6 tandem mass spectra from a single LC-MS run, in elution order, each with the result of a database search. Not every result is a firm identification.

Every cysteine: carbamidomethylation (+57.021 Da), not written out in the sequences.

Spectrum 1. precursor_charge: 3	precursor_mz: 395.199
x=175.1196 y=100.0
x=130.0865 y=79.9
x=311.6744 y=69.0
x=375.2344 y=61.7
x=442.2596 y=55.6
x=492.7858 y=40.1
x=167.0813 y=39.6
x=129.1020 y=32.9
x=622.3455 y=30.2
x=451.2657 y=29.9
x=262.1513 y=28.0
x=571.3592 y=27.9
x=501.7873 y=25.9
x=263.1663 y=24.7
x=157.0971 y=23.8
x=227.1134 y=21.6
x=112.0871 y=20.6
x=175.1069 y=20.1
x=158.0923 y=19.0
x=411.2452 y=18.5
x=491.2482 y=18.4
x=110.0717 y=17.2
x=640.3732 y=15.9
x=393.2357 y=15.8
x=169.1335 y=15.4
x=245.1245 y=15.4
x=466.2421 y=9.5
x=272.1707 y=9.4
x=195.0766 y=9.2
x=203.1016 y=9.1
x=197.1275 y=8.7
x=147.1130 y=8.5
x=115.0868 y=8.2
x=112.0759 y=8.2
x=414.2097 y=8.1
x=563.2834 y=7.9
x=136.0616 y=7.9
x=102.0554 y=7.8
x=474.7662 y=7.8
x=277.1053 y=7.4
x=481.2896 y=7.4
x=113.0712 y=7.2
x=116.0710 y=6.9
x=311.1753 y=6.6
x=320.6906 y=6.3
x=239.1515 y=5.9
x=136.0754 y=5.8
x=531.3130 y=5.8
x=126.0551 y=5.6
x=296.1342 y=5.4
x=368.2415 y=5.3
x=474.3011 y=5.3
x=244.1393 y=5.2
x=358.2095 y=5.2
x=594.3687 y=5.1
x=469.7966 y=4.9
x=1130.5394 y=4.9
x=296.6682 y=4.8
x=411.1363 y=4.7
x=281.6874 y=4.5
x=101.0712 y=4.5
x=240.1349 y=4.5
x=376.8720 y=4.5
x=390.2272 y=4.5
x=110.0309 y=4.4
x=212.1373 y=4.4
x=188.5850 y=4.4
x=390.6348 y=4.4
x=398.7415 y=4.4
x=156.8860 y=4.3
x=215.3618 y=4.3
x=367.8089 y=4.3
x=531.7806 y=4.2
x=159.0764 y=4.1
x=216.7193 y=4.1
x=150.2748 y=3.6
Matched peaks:
  175.1196 y1
  375.2344 y3
  442.2596 y8-H3PO4++
  492.7858 y9-H3PO4++
  262.1513 y2
  571.3592 y5
  112.0871 imm(R-NH3)
  175.1069 a2
  158.0923 y1-NH3
  491.2482 y8++
  640.3732 y6-H3PO4
  245.1245 y2-NH3
  203.1016 b2
  320.6906 y6-H3PO4++
  474.3011 y4
  244.1393 y2-H2O
  358.2095 y3-NH3
  411.1363 internal SRS[Phospho]
  398.7415 y7-H3PO4++
Best match: TTSRS[Phospho]PVLSR - 0.98
Formula: C45H83N16O19P | Monoisotopic mass: 1182.5758 Da | Explained intensity: 40% | Bond coverage: 6 of 9 | Organism: Homo sapiens | Stretches of unproven order: S3-S5

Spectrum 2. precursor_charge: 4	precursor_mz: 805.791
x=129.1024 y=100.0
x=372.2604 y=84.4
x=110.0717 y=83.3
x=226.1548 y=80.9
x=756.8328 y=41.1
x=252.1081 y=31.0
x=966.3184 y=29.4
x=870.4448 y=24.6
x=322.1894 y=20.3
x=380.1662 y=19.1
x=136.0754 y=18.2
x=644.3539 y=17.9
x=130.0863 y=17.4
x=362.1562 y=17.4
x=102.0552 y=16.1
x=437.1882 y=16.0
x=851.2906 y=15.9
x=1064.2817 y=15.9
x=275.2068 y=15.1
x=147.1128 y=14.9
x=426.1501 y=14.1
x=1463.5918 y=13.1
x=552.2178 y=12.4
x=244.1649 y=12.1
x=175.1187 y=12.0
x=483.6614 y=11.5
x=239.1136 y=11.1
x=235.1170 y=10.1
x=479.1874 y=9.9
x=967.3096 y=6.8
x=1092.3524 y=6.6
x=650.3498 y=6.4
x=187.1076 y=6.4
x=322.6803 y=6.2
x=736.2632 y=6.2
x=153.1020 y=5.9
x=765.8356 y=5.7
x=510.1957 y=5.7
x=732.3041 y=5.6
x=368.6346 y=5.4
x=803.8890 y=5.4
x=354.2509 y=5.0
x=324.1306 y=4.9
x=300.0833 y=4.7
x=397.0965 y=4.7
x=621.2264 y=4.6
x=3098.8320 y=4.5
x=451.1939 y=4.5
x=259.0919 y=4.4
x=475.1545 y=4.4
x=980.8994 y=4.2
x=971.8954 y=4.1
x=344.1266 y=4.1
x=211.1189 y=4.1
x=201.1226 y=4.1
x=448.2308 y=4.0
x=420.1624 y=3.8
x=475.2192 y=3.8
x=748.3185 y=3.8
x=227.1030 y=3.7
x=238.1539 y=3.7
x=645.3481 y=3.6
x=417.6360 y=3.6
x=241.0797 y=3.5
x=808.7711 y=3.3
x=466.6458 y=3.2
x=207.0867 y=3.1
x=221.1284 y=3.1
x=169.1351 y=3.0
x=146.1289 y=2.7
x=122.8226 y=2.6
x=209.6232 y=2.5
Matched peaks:
  129.1024 y1-H2O
  372.2604 y3
  110.0717 imm(H)
  226.1548 internal PK
  252.1081 b2
  966.3184 b9-H3PO4
  380.1662 b3
  136.0754 imm(Y)
  130.0863 y1-NH3
  362.1562 b3-H2O
  102.0552 imm(E)
  437.1882 b4
  851.2906 b8-H3PO4
  1064.2817 b9
  275.2068 y2
  147.1128 y1
  426.1501 b8-H3PO4++
  1463.5918 y13-H3PO4
  552.2178 b5
  483.6614 b9-H3PO4++
  239.1136 internal TH
  235.1170 internal HP
  650.3498 y5
  736.2632 b7-H3PO4
  732.3041 y13-H3PO4++
  368.6346 b7-H3PO4++
  354.2509 y3-H2O
  259.0919 internal EE
  344.1266 internal PMD
  211.1189 internal TH-CO
  420.1624 b4-NH3
  475.2192 y8-H3PO4++
  241.0797 internal EE-H2O
Best match: HNQGDS[Phospho]DDDVEETHPMDGNDS[Phospho]DYDPKK - 0.99
Formula: C122H180N36O61P2S | Monoisotopic mass: 3219.1286 Da | Explained intensity: 72% | Bond coverage: 9 of 26 | Organism: Homo sapiens | Stretches of unproven order: H1-N2, S6-D9, V10-D22, Y23-D24

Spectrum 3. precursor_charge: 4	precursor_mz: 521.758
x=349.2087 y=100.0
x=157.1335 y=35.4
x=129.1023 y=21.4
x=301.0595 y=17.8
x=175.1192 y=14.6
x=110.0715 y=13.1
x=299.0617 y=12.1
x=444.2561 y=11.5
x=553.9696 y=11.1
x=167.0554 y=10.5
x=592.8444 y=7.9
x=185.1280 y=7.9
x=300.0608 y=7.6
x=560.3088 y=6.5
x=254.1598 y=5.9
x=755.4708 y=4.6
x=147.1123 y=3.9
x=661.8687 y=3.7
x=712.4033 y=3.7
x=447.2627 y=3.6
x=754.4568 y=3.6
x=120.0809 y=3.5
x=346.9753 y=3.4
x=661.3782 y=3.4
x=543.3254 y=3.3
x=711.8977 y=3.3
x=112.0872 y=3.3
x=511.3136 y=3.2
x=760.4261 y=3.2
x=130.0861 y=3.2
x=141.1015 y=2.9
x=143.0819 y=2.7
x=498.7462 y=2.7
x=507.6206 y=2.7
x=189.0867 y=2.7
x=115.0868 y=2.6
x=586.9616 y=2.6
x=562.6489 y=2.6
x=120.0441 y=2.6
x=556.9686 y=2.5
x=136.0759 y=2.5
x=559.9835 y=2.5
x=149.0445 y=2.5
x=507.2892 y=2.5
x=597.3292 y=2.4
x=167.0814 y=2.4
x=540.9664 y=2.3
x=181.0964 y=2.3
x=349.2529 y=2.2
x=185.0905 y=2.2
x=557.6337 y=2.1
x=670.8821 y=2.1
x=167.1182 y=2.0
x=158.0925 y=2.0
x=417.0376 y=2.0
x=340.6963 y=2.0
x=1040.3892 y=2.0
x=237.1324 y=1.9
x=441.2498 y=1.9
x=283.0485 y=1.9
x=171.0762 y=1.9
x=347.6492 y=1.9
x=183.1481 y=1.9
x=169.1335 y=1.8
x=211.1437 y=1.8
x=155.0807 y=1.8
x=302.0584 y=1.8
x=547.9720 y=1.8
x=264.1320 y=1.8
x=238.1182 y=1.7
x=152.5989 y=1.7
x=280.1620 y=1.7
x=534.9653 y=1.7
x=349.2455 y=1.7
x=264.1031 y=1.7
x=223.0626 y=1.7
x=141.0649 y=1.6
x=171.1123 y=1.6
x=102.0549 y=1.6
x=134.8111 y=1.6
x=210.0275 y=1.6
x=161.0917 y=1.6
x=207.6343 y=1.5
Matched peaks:
  349.2087 y6++
  157.1335 a2
  175.1192 y1
  110.0715 imm(H)
  444.2561 y4
  592.8444 y10-H3PO4++
  185.1280 b2
  560.3088 y9++
  254.1598 internal PR
  712.4033 y12-H3PO4++ isotope
  447.2627 y8-H3PO4++
  661.3782 y11-H3PO4++
  711.8977 y12-H3PO4++
  112.0872 imm(R-NH3)
  511.3136 y9-H3PO4++
  760.4261 y13-H3PO4++
  136.0759 imm(Y)
  167.1182 b2-H2O
  158.0925 y1-NH3
  340.6963 y6-NH3++
Best match: ALTT[Phospho]PTHYKLT[Phospho]PRPATR - 0.75; alternatively ALT[Phospho]TPTHYKLT[Phospho]PRPATR - 0.25
Organism: Homo sapiens

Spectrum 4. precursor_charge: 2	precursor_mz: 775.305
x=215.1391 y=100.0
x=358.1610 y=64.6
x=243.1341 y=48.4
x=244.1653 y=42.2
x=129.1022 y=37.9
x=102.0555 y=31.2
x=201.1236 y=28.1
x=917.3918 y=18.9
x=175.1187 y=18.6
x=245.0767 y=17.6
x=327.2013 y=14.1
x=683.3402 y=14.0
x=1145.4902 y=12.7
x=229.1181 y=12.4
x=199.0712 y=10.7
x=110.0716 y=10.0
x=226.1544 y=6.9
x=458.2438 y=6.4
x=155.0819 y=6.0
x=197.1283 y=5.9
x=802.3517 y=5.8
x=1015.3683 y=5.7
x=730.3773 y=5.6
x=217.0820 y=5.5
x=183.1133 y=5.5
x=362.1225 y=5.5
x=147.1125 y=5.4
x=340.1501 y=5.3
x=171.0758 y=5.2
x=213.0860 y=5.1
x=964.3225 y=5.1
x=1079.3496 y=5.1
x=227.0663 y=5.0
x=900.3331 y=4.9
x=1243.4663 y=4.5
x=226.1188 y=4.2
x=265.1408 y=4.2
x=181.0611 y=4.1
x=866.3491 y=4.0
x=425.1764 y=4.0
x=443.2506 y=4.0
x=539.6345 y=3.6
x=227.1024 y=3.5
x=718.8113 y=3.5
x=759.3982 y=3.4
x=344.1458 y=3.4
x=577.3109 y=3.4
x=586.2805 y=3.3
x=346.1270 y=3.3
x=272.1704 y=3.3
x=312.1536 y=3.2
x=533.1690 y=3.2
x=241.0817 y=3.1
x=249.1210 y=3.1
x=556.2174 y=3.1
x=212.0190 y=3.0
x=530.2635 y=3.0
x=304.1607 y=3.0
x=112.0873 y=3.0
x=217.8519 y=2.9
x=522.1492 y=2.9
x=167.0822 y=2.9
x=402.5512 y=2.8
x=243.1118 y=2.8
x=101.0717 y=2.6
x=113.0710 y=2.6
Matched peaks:
  215.1391 a2
  358.1610 b3
  243.1341 b2
  244.1653 y2
  129.1022 y1-H2O
  102.0555 imm(E)
  201.1236 internal DL-CO
  245.0767 internal ED
  327.2013 y3-H3PO4
  229.1181 internal DL
  199.0712 internal DT-H2O
  226.1544 y2-H2O
  458.2438 y4-H3PO4
  217.0820 internal DT
  147.1125 y1
  340.1501 b3-H2O
  964.3225 y7
  1079.3496 y8
  227.0663 internal ED-H2O
  900.3331 y7-CH4SO
  1243.4663 y10-CH4SO
  866.3491 y7-H3PO4
  425.1764 y3
  344.1458 internal DLD
  586.2805 b5
  556.2174 y4
Best match: LEDLDTCM[Oxidation]MT[Phospho]PK - 0.98
Formula: C59H101N14O26PS3 | Monoisotopic mass: 1548.5911 Da | Explained intensity: 70% | Bond coverage: 8 of 11 | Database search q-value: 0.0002 | Organism: Homo sapiens | Stretches of unproven order: L1-E2, T6-M8

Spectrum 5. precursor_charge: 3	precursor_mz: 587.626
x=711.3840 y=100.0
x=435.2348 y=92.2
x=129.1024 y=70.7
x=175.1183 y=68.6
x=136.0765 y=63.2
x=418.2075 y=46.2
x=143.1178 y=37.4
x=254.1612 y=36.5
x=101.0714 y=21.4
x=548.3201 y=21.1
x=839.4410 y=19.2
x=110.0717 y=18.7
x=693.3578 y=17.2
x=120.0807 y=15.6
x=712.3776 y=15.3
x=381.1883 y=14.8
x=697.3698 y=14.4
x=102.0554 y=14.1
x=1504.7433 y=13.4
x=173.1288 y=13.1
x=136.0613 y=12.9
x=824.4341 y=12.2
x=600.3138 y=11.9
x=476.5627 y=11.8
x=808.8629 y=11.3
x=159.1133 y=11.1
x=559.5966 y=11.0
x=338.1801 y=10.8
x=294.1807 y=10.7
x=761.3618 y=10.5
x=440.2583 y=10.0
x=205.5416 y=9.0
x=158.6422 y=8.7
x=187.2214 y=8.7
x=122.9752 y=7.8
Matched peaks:
  711.3840 y5
  435.2348 y3
  175.1183 y1
  136.0765 imm(Y)
  418.2075 y3-NH3
  101.0714 imm(Q)
  548.3201 y4
  839.4410 y6
  102.0554 imm(E)
  338.1801 y2
Best match: KLSEPSS[Phospho]LQYLPYR - 0.35; alternatively KLS[Phospho]EPSSLQYLPYR - 0.30; alternatively KLSEPS[Phospho]SLQYLPYR - 0.25
Organism: Homo sapiens

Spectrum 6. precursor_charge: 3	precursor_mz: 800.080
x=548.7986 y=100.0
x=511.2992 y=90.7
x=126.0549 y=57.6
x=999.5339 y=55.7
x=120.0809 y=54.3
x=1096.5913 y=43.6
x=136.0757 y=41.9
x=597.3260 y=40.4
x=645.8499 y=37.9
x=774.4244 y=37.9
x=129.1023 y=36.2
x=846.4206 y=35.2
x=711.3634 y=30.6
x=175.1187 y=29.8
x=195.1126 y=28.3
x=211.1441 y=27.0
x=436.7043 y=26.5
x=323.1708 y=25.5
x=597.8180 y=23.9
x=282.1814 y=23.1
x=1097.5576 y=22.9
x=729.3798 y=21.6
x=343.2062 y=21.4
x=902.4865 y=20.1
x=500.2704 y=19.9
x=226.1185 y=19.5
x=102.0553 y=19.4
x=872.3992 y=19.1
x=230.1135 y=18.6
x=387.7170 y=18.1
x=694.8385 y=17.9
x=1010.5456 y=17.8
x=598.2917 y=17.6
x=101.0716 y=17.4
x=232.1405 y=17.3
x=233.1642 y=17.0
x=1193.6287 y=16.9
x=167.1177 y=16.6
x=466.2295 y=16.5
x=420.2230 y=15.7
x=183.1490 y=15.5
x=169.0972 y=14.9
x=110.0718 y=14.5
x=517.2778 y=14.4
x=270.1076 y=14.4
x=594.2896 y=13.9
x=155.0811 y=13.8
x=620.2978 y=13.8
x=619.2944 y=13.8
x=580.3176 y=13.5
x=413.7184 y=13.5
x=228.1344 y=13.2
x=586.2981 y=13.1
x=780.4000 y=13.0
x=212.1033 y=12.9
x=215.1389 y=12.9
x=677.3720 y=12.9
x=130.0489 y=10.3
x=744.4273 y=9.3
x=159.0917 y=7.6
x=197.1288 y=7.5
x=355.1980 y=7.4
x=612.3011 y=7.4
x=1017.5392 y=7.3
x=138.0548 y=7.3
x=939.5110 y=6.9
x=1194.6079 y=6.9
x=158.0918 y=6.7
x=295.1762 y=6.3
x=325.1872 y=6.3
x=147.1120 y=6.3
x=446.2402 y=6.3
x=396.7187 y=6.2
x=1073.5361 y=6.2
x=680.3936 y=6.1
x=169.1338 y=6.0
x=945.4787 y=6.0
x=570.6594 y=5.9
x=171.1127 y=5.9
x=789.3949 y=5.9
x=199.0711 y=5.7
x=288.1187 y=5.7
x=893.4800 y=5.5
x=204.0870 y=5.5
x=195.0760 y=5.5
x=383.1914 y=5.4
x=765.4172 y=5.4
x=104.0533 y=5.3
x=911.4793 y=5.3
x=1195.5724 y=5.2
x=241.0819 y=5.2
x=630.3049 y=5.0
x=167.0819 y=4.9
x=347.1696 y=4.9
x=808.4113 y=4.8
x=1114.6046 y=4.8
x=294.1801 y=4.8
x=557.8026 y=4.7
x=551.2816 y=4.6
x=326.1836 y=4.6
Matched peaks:
  548.7986 y12-H3PO4++
  511.2992 y5
  1096.5913 y12-H3PO4
  597.3260 y13-H3PO4++
  645.8499 y14-H3PO4++
  774.4244 y8-H3PO4
  711.3634 b7-H2O
  175.1187 y1
  195.1126 internal PP
  211.1441 internal PL
  436.7043 y8++
  323.1708 internal PPGA
  282.1814 internal PLA
  1097.5576 y22-H2O++
  729.3798 b7
  343.2062 y3
  902.4865 y10-H3PO4
  500.2704 y11-H3PO4++
  226.1185 internal PGA
  102.0553 a1
  872.3992 y8
  230.1135 internal TQ
  387.7170 y8-H3PO4++
  694.8385 y14++
  1010.5456 b10
  101.0716 imm(Q)
  1193.6287 y13-H3PO4
  167.1177 internal PP-CO
  420.2230 internal PPPGA
  183.1490 internal PL-CO
  169.0972 internal AP
  517.2778 internal PPPPGA
  270.1076 b3-H2O
  155.0811 internal PG
  580.3176 y6-H3PO4
  228.1344 internal QV
  212.1033 internal TQ-H2O
  215.1389 internal TL
  677.3720 y7-H3PO4
  197.1288 internal VP
  612.3011 b6-H2O
  939.5110 b9
  158.0918 y1-NH3
  325.1872 internal QVP
  446.2402 internal PPPPG
  169.1338 internal VP-CO
  288.1187 b3
  383.1914 b4-H2O
  630.3049 b6
  808.4113 b8-H2O
  326.1836 y3-NH3
Best match: EGTLTQVPLAPPPPGAPPS[Phospho]PAPAR - 0.99
Formula: C105H169N28O34P | Monoisotopic mass: 2397.2094 Da | Explained intensity: 62% | Bond coverage: 9 of 23 | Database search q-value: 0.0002 | Organism: Homo sapiens | Stretches of unproven order: E1-T3, L4-Q6, P8-L9, P11-A16, P17-S19, P20-A21, P22-A23

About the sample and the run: The sample was taken from Homo sapiens. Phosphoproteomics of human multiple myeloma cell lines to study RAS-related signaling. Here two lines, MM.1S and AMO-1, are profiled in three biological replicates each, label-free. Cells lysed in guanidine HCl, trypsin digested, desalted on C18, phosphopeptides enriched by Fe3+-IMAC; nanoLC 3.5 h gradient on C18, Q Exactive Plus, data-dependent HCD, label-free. Sample details: health: multiple myeloma; strain: MM.1S; extract: phosphopeptide enrichment (Fe3+-IMAC). The peptides result from digestion with trypsin. For these measurements the instrument was Q Exactive Plus and fragmentation was done by HCD.